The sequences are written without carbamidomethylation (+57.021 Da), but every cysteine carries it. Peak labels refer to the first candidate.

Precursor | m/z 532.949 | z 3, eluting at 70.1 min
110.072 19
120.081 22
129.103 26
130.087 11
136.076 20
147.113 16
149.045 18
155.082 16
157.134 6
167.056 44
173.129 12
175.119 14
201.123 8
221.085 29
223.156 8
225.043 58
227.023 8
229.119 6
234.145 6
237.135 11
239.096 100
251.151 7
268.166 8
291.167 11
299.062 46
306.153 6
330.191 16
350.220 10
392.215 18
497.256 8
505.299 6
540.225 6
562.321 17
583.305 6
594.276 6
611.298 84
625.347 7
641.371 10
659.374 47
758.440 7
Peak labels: 147.113 (y1 +K) | 234.145 (y2 +S) | 291.167 (y3 +G) | 392.215 (y4 +T) | 505.299 (y5 +L) | 562.321 (y6 +G) | 659.374 (y7 +P) | 330.191 (y7^2+) | 758.440 (y8 +V) | 237.135 (b2 +VH) | 350.220 (b3 +L) | 497.256 (b4 +M[Oxidation]) | 611.298 (b5 +N) | 306.153 (b5^2+) | 129.103 (y1-H2O) | 130.087 (y1-NH3) | 594.276 (b5-NH3) | 583.305 (a5) | 268.166 (internal PGL) | 110.072 (H immonium)
Peptide: VHLM[Oxidation]NPMVPGLTGSK
Assignment confidence: almost certain, 99%
Elemental formula: C69H117N19O20S2
Theoretical neutral mass: 1595.8164 Da
Intensity explained: 43%
From protein: Tyrosine--tRNA ligase, cytoplasmic (YARS1, P54577)
Position in protein: 208-222
Protein's organism: Homo sapiens
Measured neutral mass: 1595.825 Da
Order taken from the database: V1-H2, P6-M7

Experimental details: Organism: Homo sapiens. Digest: trypsin. The instrument was Q Exactive, and the fragmentation method was HCD.